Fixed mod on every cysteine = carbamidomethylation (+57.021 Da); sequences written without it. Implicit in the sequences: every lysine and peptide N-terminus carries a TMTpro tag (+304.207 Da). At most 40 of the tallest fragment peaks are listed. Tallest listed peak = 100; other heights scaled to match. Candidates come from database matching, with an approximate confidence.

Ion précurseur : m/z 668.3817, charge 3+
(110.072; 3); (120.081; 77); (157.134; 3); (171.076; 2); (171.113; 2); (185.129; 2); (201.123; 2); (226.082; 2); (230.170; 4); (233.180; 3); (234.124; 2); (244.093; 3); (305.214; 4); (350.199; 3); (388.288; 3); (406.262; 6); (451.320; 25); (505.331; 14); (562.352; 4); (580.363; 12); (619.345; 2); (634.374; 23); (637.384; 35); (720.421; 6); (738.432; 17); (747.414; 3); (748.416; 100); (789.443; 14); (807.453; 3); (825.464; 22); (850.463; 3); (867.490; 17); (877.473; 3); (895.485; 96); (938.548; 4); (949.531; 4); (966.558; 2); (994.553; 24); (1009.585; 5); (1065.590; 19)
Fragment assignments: 451.32: y1 | 580.36: y2 | 637.38: y3 | 738.43: y4 | 825.46: y5 | 938.55: y6 | 1009.59: y7 | 406.26: b1 | 505.33: b2 | 634.37: b3 | 748.42: b4 | 895.49: b5 | 994.55: b6 | 1065.59: b7 | 562.35: y2-H2O | 720.42: y4-H2O | 807.45: y5-H2O | 877.47: b5-H2O | 867.49: a5 | 966.56: a6 | 157.13: int(AL-CO) | 171.11: int(VA) | 185.13: int(AL) | 201.12: int(LS) | 226.08: int(EN-H2O) | 244.09: int(EN) | 120.08: imm F | 305.21: cleaved tag
Proposed sequence: TVENFVALSTGEK (confident, 99%)
Molecular formula: C77[13C]14H149N17[15N]4O28; Error: +0.0 ppm; Intensity explained: 92%; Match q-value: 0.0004; Organism: Python bivittatus; Observed mass: 2002.123 Da; Stretches of unproven order: none

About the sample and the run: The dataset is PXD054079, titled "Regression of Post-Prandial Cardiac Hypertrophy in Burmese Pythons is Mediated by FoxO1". The specimen is from Python bivittatus. Experimental condition: material: heart ventricle tissue; mixed: pooled feeding timepoints (TMT multiplex). Digested with trypsin. Instrument | Q Exactive HF-X. Multiply charged fragments may be listed at their singly charged m/z, since the data were charge-deconvoluted.